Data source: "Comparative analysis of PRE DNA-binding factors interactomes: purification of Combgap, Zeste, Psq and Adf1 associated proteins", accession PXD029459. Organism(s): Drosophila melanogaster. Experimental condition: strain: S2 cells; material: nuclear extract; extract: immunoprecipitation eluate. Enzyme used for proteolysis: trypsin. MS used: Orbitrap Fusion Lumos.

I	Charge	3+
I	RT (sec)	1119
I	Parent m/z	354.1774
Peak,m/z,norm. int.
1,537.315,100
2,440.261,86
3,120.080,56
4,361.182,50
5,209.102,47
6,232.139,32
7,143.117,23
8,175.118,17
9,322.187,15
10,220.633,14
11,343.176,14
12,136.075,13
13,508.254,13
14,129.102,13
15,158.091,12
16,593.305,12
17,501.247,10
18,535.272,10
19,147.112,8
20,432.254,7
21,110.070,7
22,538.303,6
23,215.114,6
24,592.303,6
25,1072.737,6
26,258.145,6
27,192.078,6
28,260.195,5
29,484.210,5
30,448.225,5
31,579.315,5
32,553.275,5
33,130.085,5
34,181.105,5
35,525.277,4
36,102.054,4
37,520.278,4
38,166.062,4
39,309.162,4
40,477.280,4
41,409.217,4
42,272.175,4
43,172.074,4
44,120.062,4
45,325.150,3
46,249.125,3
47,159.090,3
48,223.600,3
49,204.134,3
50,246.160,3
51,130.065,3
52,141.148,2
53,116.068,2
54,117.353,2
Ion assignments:
imm. E	102.054
imm. H	110.070
imm. F	120.080
y1-NH3	158.091
y1	175.118
b2	209.102
y2-NH3	215.114
y2	232.139
internal ISG	258.145
b3	322.187
y3-H2O	343.176
y3	361.182
b4	409.217
b5-H2O	448.225
y4	508.254
a6	525.277
b6	553.275
Best candidate: AHISGSFEGR
Posterior probability: 0.99
Modified residues: none | Molecular formula: C45H69N15O15 | Error: +0.6 ppm | Bonds covered: 7 of 9 | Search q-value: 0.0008 | From protein: FK506-binding protein 59 (Fkbp59, Q9VL78) | Position in protein: 154-163